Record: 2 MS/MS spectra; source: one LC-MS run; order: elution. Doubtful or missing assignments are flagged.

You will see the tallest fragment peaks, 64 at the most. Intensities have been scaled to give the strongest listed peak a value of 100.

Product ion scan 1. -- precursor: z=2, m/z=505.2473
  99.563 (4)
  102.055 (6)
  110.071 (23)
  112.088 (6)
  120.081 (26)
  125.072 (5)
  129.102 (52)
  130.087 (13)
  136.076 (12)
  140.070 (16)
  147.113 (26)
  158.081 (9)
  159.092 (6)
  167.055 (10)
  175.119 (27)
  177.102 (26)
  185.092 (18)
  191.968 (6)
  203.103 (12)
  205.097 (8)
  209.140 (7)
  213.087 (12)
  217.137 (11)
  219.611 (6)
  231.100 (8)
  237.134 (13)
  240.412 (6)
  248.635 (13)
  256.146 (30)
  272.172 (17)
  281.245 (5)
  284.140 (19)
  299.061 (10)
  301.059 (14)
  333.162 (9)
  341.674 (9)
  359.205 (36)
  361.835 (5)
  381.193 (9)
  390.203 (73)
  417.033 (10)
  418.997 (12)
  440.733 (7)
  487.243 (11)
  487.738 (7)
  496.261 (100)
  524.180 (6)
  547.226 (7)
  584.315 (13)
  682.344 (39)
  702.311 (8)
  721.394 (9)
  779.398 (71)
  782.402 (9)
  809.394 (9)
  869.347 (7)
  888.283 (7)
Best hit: ETPWHSPR - 98%
Ions assigned: 175.119 -> y1; 272.172 -> y2; 359.205 -> y3; 496.261 -> y4; 248.635 -> y4²⁺; 682.344 -> y5; 341.674 -> y5²⁺; 779.398 -> y6; 390.203 -> y6²⁺; 440.733 -> y7²⁺; 231.100 -> b2; 333.162 -> y5-NH3²⁺; 381.193 -> y6-H2O²⁺; 213.087 -> b2-H2O; 102.055 -> a1; 203.103 -> a2; 185.092 -> int(SP); 256.146 -> int(PW-CO); 284.140 -> int(PW); 110.071 -> immonium H; 112.088 -> immonium R-NH3; 159.092 -> immonium W

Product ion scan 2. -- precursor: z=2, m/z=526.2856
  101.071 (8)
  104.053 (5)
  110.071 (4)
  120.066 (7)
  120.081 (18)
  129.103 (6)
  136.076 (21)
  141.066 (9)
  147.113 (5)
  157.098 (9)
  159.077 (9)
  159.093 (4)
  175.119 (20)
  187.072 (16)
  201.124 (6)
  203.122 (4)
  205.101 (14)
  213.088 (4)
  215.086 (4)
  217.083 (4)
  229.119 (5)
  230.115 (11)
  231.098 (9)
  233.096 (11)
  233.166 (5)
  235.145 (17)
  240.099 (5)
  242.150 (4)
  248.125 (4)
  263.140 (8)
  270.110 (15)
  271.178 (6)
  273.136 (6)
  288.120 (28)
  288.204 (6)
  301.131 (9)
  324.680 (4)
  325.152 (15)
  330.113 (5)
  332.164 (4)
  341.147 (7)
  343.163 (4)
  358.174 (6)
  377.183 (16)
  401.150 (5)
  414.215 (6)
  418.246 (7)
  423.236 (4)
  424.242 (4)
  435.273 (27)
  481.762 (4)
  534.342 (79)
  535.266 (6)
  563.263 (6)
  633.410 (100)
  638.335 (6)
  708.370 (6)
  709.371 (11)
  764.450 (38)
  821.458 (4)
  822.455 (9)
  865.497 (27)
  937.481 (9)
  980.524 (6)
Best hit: none found

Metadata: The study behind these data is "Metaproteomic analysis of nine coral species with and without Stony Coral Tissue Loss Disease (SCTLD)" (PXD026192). Coral skeleton with tissue was lysed in 5% SDS by brushing and tip sonication, then reduced (DTT), alkylated (CAA) and trypsin-digested on micro S-traps; label-free bottom-up LC-MS/MS on an Orbitrap Fusion Lumos. The sample: organism: Pseudodiploria clivosa; material: coral nubbin (tissue with skeleton). Protein cleavage by trypsin. Run on Orbitrap Fusion Lumos.